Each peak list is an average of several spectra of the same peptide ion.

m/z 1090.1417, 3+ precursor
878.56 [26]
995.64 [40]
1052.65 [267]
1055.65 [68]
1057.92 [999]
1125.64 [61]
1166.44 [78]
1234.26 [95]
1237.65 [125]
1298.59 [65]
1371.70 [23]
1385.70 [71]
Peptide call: NYDS[Phospho]NEHLIDDNFNLFLNNEDVDYKK
Match probability: 0.40
Close rivals: NY[Phospho]DSNEHLIDDNFNLFLNNEDVDYKK 0.15
Peak assignments for the first candidate:
| m/z | ion |
|---|---|
| 1237.65 | y10 |
| 1166.44 | b9 |
| 878.56 | y7-18 |
| 1298.59 | b11-98 |
| 1057.92 | parent-98^3 |

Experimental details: The sample was sourced from Plasmodium falciparum. How were the ions fragmented? By CID. MS2 resolution: low (0.5 m/z tolerance).